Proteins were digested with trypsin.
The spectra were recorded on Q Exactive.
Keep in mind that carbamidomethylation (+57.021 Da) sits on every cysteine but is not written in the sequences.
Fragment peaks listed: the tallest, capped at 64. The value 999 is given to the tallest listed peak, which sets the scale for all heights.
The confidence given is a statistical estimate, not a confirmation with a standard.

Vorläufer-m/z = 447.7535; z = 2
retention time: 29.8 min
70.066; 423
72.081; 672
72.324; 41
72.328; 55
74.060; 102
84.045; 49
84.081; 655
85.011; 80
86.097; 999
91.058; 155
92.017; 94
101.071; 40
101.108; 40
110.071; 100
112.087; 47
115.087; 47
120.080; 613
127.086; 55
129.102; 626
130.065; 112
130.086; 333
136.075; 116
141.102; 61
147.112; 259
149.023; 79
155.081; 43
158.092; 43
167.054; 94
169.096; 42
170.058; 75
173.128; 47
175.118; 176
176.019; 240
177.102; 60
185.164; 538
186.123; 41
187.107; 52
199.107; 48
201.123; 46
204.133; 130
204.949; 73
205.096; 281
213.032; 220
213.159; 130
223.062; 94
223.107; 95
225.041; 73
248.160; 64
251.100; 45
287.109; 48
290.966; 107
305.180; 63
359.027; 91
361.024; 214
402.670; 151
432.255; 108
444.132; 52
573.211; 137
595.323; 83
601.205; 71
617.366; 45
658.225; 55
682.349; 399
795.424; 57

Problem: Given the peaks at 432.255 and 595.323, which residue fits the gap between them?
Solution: Difference 163.068, in line with tyrosine (Y) (residue mass 163.063).

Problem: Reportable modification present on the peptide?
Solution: None.

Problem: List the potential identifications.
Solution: VLSYASVR
P(correct): 0.99

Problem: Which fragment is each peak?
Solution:
72.081,immonium V
86.097,immonium L/I
112.087,immonium R-NH3
136.075,immonium Y
158.092,y_1-NH3
175.118,y_1
185.164,a_2
213.159,b_2
432.255,y_4
595.323,y_5
682.349,y_6

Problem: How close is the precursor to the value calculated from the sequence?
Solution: Error in ppm: -5.2 (calculated m/z 447.7558).

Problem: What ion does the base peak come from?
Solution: m/z 86.097 is due to immonium L/I, that is, the immonium ion of leucine or isoleucine.